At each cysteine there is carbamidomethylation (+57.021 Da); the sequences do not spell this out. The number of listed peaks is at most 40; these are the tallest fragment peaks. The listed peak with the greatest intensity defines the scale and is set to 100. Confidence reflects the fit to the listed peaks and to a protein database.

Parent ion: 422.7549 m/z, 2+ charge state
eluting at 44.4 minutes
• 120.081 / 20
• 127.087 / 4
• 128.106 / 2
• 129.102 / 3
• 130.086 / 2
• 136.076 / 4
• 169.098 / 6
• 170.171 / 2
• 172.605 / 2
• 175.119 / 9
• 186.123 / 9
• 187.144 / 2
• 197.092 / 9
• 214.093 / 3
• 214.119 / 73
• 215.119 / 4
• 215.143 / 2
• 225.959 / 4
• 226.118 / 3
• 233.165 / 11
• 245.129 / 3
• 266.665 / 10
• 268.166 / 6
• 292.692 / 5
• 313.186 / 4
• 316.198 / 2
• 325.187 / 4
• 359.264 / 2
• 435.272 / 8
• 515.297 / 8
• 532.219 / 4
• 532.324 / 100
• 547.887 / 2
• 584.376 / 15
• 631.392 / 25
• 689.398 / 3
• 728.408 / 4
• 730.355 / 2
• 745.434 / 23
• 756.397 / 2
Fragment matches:
Imm-F: 120.081
y1: 175.119
a2: 186.123
b2-NH3: 197.092
b2: 214.119
int. PF: 245.129
y4++: 266.665
b3: 313.186
y5++: 316.198
y3: 435.272
y4-NH3: 515.297
y4: 532.324
y5: 631.392
y6-NH3: 728.408
y6: 745.434
Potential peptides:
- VNVPFLR (99%)
PTMs: none
Error: -1.7 ppm
Bonds covered: 5 of 6
Observed mass: 843.495 Da

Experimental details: Sample origin: Scophthalmus maximus. Experimental condition: material: liver lipid droplets; time: 48 hours post-injection; treatment: PBS injection (control). The protease used was trypsin. MS2 spectra: HCD, acquired on Q Exactive HF.